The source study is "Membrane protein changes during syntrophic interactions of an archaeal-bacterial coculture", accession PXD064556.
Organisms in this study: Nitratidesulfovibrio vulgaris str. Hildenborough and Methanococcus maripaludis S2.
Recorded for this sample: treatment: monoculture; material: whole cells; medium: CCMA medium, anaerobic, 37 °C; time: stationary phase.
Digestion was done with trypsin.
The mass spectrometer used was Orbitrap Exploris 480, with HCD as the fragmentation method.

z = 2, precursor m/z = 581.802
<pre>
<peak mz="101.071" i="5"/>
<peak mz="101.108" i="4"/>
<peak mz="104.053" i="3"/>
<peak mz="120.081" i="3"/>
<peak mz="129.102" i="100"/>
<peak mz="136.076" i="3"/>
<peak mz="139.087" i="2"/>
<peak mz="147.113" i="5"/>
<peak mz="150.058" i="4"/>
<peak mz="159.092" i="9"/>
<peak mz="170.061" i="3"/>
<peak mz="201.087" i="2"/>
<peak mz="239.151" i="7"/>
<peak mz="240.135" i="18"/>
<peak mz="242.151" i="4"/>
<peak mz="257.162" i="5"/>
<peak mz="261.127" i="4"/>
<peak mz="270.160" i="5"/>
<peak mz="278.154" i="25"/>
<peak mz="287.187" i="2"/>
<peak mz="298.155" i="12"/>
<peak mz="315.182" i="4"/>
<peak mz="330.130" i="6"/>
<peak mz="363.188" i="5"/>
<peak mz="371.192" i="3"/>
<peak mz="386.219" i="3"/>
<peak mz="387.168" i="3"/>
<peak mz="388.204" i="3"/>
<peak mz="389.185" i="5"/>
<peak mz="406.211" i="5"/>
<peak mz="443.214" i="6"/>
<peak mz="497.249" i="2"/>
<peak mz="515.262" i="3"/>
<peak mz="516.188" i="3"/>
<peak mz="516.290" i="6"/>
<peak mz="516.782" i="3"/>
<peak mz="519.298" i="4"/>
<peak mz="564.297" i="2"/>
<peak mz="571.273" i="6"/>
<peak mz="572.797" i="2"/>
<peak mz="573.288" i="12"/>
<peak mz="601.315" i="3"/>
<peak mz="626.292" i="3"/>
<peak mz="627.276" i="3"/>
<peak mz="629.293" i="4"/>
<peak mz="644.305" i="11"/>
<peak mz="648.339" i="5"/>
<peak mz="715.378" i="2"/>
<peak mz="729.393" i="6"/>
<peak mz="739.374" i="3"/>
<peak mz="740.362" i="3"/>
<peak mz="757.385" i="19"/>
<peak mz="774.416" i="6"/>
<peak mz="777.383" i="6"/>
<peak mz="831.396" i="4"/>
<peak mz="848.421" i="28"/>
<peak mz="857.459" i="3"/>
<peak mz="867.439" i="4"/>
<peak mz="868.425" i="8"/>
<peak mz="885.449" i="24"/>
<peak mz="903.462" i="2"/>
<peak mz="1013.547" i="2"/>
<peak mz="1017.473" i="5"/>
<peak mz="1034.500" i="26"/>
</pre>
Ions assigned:
m/z 150.06: y1
m/z 278.15: y2
m/z 406.21: y3
m/z 519.30: y4
m/z 648.34: y5
m/z 777.38: y6
m/z 848.42: y7
m/z 1034.50: y8
m/z 315.18: b2
m/z 386.22: b3
m/z 515.26: b4
m/z 644.31: b5
m/z 757.39: b6
m/z 885.45: b7
m/z 1013.55: b8
m/z 261.13: y2-NH3
m/z 388.20: y3-H2O
m/z 389.19: y3-NH3
m/z 831.40: y7-NH3
m/z 1017.47: y8-NH3
m/z 298.16: b2-NH3
m/z 497.25: b4-H2O
m/z 626.29: b5-H2O
m/z 627.28: b5-NH3
m/z 739.37: b6-H2O
m/z 740.36: b6-NH3
m/z 867.44: b7-H2O
m/z 868.43: b7-NH3
m/z 101.11: a1
m/z 287.19: a2
m/z 729.39: a6
m/z 857.46: a7
m/z 572.80: precursor-H2O 2+
m/z 573.29: precursor-NH3 2+
m/z 201.09: internal-AE
m/z 242.15: internal-LQ
m/z 257.16: internal-QK
m/z 330.13: internal-AEE
m/z 371.19: internal-ELQ
m/z 387.17: internal-WAE
m/z 443.21: internal-AEEL
m/z 101.07: Q immonium
m/z 104.05: M immonium
m/z 159.09: W immonium
Proposed peptide: KWAEELQKM (99%)
Calculated monoisotopic mass: 1161.5852 Da | Explained intensity: 62% | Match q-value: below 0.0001 | Taxon: Methanococcus maripaludis | Observed mass: 1161.589 Da | Stretches of unproven order: none